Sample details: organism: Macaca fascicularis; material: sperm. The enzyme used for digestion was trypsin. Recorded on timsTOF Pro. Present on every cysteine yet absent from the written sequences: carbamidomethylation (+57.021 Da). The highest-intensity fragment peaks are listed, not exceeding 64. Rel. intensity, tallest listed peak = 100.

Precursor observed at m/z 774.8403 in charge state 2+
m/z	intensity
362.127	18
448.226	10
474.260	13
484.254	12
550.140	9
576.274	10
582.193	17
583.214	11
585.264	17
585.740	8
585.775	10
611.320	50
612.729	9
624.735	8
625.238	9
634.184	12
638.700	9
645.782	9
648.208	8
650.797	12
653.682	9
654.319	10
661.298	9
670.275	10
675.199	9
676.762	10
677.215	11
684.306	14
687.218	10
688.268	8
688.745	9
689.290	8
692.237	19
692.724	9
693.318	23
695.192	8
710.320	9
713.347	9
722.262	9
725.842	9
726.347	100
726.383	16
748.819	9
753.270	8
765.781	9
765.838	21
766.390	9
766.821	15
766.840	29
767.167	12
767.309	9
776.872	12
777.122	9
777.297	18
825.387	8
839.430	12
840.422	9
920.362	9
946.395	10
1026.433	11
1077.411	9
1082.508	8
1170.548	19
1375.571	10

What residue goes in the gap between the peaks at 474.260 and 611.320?
That is a gap of 137.060, so it matches histidine (H) (residue mass 137.059).

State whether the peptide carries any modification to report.
No reportable modification.

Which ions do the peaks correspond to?
474.260 is y4, 611.320 is y5, 726.347 is y6, 839.430 is y7, 484.254 is y8(2+), 1082.508 is y9, 585.264 is y10(2+), 693.318 is y12(2+), 582.193 is b5, 576.274 is y10-H2O(2+), 684.306 is y12-H2O(2+), 362.127 is b3-H2O, 692.237 is b6-H2O, 920.362 is b8-H2O, 585.740 is b10-H2O(2+), 765.838 is precursor-H2O(2+)

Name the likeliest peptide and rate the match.
YSESDQIDHLADR
How sure: almost certain, 99%

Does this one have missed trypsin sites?
None present.

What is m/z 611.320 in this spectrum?
m/z 611.320 = y5; the last 5 residues (HLADR), charge 1+.